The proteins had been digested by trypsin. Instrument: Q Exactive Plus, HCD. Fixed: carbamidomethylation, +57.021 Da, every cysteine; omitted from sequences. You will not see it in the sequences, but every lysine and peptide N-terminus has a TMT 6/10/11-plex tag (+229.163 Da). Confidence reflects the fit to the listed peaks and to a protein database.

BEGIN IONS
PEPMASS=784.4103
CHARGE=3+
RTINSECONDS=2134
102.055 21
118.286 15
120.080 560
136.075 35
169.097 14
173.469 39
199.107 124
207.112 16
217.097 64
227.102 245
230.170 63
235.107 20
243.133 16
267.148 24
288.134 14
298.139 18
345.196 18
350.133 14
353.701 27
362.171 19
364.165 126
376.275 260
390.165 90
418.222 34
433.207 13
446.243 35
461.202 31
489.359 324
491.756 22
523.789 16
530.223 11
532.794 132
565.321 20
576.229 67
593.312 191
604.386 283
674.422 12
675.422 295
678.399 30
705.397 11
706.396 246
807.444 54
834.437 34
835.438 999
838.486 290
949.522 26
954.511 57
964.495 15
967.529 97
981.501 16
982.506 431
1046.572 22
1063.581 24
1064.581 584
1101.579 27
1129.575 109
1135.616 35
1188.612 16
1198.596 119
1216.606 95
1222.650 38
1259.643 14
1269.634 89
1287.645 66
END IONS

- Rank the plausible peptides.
  * DTFLEFFSAPEYADLK | firm

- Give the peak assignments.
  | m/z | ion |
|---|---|
| 835.44 | b5 |
| 1064.58 | y7 |
| 120.08 | imm F |
| 982.51 | b6 |
| 489.36 | y2 |
| 675.42 | y4 |
| 838.49 | y5 |
| 604.39 | y3 |
| 376.28 | y1 |
| 706.40 | b4 |
| 227.10 | int PE |
| 593.31 | b3 |
| 532.79 | y7(2+) |
| 199.11 | int PE-CO |
| 1198.60 | b8-H2O |
| 1129.58 | b7 |
| 967.53 | y6 |
| 1216.61 | b8 |
| 390.17 | int PEY |
| 1269.63 | b9-H2O |
| 576.23 | int PEYAD |
| 1287.65 | b9 |
| 217.10 | int FS-H2O |
| 230.17 | tag ion |
| 954.51 | a6 |
| 807.44 | a5 |
| 1222.65 | y9 |
| 136.08 | imm Y |
| 1135.62 | y8 |
| 446.24 | b2 |
| 461.20 | int APEY |
| 678.40 | a4 |
| 1101.58 | a7 |
| 949.52 | y6-H2O |
| 1046.57 | y7-H2O |
| 102.06 | imm E |
| 565.32 | a3 |
| 235.11 | int FS |
| 345.20 | b1 |
| 298.14 | int APE |
| 243.13 | int LE |
| 523.79 | y7-H2O(2+) |
| 1188.61 | a8 |
| 207.11 | int FS-CO |
| 964.50 | b6-H2O |
| 1259.64 | a9 |
| 169.10 | int AP |
| 350.13 | int YAD |

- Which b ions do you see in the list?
  b1, b2, b3, b4, b5, b6, b7, b8 and b9.

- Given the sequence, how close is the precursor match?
  Theory gives m/z 784.4119; the error is then -2.0 ppm.

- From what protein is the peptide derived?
  Peptidase M1 leukotriene A4 hydrolase/aminopeptidase C-terminal domain-containing protein (CTHT_0062520, G0SE57, Chaetomium thermophilum), residues 425 to 440.

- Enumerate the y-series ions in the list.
  y1, y2, y3, y4, y5, y6, y7, y8 and y9.